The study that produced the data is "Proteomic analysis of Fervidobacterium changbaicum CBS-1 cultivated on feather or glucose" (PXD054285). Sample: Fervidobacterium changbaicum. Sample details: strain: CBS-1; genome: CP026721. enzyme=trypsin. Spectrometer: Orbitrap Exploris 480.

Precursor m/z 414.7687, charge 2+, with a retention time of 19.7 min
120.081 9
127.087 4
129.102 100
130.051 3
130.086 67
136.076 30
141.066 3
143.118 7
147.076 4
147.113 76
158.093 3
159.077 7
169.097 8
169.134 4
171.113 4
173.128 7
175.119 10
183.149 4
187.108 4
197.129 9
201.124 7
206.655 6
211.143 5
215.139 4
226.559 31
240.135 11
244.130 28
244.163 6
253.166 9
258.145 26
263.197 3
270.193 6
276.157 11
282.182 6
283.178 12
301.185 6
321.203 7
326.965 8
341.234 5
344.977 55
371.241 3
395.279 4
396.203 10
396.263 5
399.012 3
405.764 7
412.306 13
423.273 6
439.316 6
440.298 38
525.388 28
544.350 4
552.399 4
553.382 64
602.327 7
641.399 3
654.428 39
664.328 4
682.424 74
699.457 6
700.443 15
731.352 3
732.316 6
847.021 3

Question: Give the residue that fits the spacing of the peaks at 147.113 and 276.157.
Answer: Observed difference: 129.044. Matching residue: glutamate (E). Residue mass: 129.043.

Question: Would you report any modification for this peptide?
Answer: No, nothing to report.

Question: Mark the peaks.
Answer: 129.10 -> y1-H2O, 130.09 -> y1-NH3, 143.12 -> int AV-CO, 147.11 -> y1, 171.11 -> int AV, 253.17 -> b2-NH3, 258.15 -> y2-H2O, 270.19 -> b2, 276.16 -> y2, 341.23 -> b3, 405.76 -> parent-H2O²⁺, 412.31 -> a4, 423.27 -> b4-NH3, 440.30 -> b4, 525.39 -> a5, 553.38 -> b5, 654.43 -> a6, 682.42 -> b6

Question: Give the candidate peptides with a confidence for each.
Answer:
1. LRAVLEK - fairly confident

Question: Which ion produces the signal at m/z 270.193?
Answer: For m/z 270.193, the assignment is b2: the first 2 residues (LR), charge 1+.

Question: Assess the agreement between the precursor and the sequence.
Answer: Taking 414.7687 as the calculated m/z, the error equals 0.0 ppm.

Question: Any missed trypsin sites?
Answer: Total missed: 1 (after R2).

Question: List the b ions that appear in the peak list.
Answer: b2, b3, b4, b5 and b6.